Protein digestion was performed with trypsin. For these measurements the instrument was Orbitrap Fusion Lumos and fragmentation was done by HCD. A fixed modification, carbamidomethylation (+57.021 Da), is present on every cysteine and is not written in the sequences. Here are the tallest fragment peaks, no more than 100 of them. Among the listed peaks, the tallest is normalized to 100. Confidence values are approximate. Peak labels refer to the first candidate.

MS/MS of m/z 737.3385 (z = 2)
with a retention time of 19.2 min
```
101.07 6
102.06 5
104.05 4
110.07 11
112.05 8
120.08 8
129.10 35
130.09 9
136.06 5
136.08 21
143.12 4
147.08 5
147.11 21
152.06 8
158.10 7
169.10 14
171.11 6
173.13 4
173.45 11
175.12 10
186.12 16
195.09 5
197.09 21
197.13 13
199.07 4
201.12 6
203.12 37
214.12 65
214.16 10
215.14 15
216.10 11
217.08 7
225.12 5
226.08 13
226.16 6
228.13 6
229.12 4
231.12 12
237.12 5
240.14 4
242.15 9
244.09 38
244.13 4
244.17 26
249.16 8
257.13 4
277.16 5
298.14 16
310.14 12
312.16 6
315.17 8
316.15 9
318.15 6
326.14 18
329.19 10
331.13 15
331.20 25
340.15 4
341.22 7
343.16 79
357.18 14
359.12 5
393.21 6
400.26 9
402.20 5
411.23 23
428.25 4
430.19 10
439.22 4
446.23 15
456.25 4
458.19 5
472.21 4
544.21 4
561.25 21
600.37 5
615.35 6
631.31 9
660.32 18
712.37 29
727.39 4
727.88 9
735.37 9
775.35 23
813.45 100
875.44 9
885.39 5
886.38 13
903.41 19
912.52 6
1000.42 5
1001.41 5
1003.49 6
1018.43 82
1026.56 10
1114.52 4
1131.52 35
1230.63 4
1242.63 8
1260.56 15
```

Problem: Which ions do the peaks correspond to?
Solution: [(147.11, "y1"), (244.17, "y2"), (331.20, "y3"), (446.23, "y4"), (561.25, "y5"), (660.32, "y6"), (775.35, "y7"), (903.41, "y8"), (1018.43, "y9"), (1131.52, "y10"), (1260.56, "y11"), (214.12, "b2"), (343.16, "b3"), (456.25, "b4"), (129.10, "y1-H2O"), (130.09, "y1-NH3"), (226.16, "y2-H2O"), (885.39, "y8-H2O"), (886.38, "y8-NH3"), (1000.42, "y9-H2O"), (1001.41, "y9-NH3"), (197.09, "b2-NH3"), (326.14, "b3-NH3"), (439.22, "b4-NH3"), (186.12, "a2"), (315.17, "a3"), (428.25, "a4"), (201.12, "int. ID-CO"), (216.10, "int. NE-CO"), (226.08, "int. NE-H2O"), (229.12, "int. ID"), (244.09, "int. NE"), (357.18, "int. NEI"), (359.12, "int. DQD"), (458.19, "int. DQDV"), (472.21, "int. NEID"), (101.07, "Q immonium"), (102.06, "E immonium")]

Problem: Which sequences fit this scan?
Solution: VNEIDQDVDDSPK
Conf.: 99%